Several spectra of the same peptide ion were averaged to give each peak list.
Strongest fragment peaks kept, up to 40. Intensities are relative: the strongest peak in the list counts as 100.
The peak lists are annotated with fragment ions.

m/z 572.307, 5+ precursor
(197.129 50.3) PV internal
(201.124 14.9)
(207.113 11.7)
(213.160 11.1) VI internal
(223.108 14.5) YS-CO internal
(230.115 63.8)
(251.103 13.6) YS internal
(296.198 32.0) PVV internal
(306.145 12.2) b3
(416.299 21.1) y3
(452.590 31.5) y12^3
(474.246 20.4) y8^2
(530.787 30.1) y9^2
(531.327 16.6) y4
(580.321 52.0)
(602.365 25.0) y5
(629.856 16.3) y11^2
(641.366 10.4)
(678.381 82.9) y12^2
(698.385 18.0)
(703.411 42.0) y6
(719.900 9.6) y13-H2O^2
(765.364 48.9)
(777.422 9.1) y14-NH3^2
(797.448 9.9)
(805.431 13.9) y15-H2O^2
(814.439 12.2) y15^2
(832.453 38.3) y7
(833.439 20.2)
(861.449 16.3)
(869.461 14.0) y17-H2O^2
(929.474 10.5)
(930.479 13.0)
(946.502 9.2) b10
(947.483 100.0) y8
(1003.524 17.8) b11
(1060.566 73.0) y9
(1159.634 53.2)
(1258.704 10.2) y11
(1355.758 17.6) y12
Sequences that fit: {"AAYSSGKPAIGVGAGNTPVVIDETADIKR": "firm, 99%"}
Modified residues: none
Molecular formula: C124H205N35O42
Theoretical neutral mass: 2856.4981 Da
Bonds covered: 13 of 28
Protein: Bifunctional aldehyde-alcohol dehydrogenase AdhE (adhE, P0A9Q7)
Residues: 201-229
Taxon: Escherichia coli
Order not fixed by the main ion series: A1-Y3, S4-I10, V12-A14, G15-T17, I27-R29

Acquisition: Organism(s): Escherichia coli. Peptide fragmentation: HCD.